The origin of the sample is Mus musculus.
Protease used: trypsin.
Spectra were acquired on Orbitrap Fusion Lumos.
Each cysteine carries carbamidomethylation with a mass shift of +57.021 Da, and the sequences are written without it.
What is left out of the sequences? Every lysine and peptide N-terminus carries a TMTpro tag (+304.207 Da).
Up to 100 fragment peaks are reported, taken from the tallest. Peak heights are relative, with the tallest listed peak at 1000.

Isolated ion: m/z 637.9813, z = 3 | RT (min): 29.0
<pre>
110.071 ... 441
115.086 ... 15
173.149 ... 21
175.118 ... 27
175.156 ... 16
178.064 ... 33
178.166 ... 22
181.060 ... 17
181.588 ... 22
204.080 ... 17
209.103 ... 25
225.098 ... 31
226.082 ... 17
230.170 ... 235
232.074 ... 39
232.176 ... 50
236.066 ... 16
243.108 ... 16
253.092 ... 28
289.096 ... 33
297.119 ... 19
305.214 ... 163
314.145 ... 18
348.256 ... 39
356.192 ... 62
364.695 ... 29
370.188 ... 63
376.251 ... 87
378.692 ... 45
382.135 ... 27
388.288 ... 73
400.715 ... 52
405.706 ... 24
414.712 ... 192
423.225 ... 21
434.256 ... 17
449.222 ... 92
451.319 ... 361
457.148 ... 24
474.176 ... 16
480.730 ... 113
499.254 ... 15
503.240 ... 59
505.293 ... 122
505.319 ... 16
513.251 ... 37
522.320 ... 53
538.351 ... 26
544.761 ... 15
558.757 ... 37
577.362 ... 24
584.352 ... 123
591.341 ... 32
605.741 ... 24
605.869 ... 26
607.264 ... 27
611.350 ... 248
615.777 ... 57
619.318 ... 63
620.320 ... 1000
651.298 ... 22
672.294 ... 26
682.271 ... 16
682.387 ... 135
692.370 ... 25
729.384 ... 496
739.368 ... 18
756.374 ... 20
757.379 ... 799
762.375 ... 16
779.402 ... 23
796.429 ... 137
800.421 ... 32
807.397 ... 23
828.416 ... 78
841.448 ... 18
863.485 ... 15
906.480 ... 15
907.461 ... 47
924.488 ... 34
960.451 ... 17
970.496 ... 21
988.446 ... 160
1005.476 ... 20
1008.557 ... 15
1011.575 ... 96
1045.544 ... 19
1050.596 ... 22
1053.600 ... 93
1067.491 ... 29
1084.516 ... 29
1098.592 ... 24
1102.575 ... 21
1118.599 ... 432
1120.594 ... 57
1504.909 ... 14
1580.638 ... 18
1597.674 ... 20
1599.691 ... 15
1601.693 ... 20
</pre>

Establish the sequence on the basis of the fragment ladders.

The 3+ precursor ion, m/z 637.9813, has neutral mass 1910.922 Da.

y ions read from the C-terminal end; the starting point is water plus a proton (19.018):
y1 451.319: +432.301 = K(+304.21)
y2 611.350: +160.031 = C(+57.02)
y3 682.387: +71.037 = A
y4 796.429: +114.042 = N
y5 924.488: +128.059 = Q
y6 1084.516: +160.028 = C(+57.02)
Subtracting the last y ion from MH+: 827.41 = residues not identified by this step

b series, reading in from the N-terminus, initial value a proton (1.007):
b1 376.251: +375.244 = A with the terminal +304.21
b2 505.293: +129.042 = E
b3 620.320: +115.027 = D
b4 757.379: +137.059 = H
b5 828.416: +71.037 = A
b6 988.446: +160.030 = C(+57.02)

matched_peptide = AEDHACQNACK; calculated_mass = 1910.922 Da.

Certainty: 0.99
Annotation: 110.071: H immonium, 204.080: AC-CO internal, 209.103: HA internal, 225.098: DH-CO internal, 232.074: AC internal, 243.108: QN internal, 253.092: DH internal, 289.096: CQ internal, 305.214: intact tag, 314.145: QNA internal, 348.256: a1, 370.188: b4-H2O 2+, 376.251: b1, 382.135: EDH internal, 405.706: b5-H2O 2+, 414.712: b5 2+, 451.319: y1, 474.176: ACQN internal, 505.293: b2, 558.757: b7 2+, 607.264: b8-NH3 2+, 611.350: y2, 615.777: b8 2+, 620.320: b3, 651.298: b9 2+, 682.387: y3, 729.384: a4, 739.368: b4-H2O, 757.379: b4, 779.402: y4-NH3, 796.429: y4, 800.421: a5, 828.416: b5, 907.461: y5-NH3, 924.488: y5, 960.451: a6, 988.446: b6, 1067.491: y6-NH3, 1084.516: y6